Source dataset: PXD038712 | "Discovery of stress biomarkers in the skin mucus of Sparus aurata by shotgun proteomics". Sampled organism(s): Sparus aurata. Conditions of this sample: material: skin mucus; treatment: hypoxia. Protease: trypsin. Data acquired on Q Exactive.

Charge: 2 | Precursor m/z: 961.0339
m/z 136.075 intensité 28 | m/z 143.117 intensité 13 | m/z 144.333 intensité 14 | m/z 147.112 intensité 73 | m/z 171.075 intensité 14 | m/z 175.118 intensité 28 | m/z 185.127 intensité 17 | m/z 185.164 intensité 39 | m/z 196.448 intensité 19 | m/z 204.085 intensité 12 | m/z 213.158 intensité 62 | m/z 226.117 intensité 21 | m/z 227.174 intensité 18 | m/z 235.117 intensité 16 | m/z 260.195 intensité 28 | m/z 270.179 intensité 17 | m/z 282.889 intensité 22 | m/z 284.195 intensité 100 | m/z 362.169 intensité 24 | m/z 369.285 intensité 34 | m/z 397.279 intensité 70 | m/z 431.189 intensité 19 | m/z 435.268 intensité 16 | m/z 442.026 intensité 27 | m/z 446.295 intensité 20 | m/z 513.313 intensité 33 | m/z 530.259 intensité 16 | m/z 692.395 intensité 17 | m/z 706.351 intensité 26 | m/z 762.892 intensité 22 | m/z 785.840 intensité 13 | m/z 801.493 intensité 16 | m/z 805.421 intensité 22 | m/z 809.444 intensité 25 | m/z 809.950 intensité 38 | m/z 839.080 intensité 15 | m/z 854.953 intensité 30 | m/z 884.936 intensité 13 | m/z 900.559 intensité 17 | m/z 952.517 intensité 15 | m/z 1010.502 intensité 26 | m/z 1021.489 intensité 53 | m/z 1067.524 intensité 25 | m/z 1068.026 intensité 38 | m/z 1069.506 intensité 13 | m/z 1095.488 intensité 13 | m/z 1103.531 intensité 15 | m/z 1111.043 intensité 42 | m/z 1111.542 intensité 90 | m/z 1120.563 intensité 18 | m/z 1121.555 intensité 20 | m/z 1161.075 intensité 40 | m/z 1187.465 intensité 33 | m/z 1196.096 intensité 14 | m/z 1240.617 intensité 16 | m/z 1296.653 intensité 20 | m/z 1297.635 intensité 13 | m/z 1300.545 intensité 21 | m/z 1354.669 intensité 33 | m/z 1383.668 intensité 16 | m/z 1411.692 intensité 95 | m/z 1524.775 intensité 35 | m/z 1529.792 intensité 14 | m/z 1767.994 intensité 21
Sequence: LVALIGPHVSEAC[+57.0215]QSVLK
P(correct): 0.99
Explained intensity: 49%
Bonds covered: 11 of 17
Source protein: glycogenin glucosyltransferase (GYG1, A0A671XNK9)
Residues the ladder does not order: L1-V2, P7-H8, S10-E11, A12-Q14, S15-V16
Fragment assignments: 147.112 y(1) | 185.127 internal-AL | 185.164 a(2) | 213.158 b(2) | 227.174 internal-LI | 235.117 internal-PH | 260.195 y(2) | 284.195 b(3) | 369.285 a(4) | 397.279 b(4) | 446.295 y(4) | 706.351 y(13)^2 | 762.892 y(14)^2 | 801.493 b(8) | 805.421 y(7) | 854.953 y(16)^2 | 900.559 b(9) | 952.517 precursor-17^2 | 1021.489 y(9) | 1103.531 y(10)-17 | 1120.563 y(10) | 1354.669 y(12) | 1411.692 y(13) | 1524.775 y(14)